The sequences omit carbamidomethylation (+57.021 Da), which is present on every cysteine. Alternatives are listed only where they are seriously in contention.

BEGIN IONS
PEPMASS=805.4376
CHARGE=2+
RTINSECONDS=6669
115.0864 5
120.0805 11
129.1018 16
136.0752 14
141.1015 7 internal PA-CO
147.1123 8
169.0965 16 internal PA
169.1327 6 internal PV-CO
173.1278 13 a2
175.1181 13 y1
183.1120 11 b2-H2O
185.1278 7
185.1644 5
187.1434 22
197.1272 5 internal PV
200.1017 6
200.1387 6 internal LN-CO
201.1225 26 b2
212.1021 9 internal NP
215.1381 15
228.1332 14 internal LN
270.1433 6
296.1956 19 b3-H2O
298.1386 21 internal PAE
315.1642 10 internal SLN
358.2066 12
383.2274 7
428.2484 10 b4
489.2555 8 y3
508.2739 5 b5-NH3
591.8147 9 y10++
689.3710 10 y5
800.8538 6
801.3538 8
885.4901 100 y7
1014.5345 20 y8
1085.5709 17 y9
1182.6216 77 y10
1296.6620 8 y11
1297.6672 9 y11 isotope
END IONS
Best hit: LSLNPAEPVTVWQR
Reliability: 99%
Close rivals: none in contention
PTMs: none
Error: -1.1 ppm
Share of listed intensity explained: 75%
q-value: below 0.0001
From protein: ADP-dependent glucokinase (ADPGK, A0A671WY91)
Location: 444-457
Organism: Sparus aurata
Precursor neutral mass: 1608.861 Da
Residues whose order the peaks leave open: L1-S2, P8-V9, T10-V11, W12-Q13

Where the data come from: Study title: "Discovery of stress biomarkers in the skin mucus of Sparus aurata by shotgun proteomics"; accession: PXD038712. Organism(s): Sparus aurata. Experimental condition: material: skin mucus; treatment: hypoxia. Proteins were digested with trypsin. The measurements were made on Q Exactive.